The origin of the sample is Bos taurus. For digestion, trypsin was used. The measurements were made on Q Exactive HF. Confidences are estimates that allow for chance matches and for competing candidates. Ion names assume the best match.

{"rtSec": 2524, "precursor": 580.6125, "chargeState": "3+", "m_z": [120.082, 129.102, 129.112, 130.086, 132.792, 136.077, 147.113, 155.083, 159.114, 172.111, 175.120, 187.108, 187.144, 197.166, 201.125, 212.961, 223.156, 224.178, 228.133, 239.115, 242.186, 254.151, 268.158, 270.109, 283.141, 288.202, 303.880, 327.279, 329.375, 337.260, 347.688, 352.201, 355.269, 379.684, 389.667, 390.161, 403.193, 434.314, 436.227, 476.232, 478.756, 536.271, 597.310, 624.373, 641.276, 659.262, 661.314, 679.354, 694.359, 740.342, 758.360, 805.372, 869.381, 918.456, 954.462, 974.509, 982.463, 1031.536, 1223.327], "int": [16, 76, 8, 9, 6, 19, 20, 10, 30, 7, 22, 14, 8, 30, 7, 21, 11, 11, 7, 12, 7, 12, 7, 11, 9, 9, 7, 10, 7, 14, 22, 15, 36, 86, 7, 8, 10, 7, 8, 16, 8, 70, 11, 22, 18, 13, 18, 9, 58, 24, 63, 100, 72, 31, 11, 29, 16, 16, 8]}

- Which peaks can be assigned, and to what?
  175.120 is y(1) +R | 476.232 is y(4) +GPM(ox) | 661.314 is y(6) +GQ | 758.360 is y(7) +P | 379.684 is y(7)++ | 436.227 is y(8)++ +I | 239.115 is b(2) +TH | 352.201 is b(3) +L | 641.276 is b(5) +C(pam)D | 740.342 is b(6) +V | 869.381 is b(7) +E | 982.463 is b(8) +I | 597.310 is y(6)-CH4SO | 347.688 is y(7)-CH4SO++ | 283.141 is internal-PGQ

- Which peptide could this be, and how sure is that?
  THLC(pam)DVEIPGQGPM(ox)R [99%]

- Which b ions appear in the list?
  b2, b3, b5, b6, b7 and b8.

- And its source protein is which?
  Deaminated glutathione amidase (NIT1, Q32LH4), residues 163 to 177.

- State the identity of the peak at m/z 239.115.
  That peak, m/z 239.115, is b(2): the first 2 residues (TH), charge 1+.

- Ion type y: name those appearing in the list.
  y1, y4, y6, y7 and y8.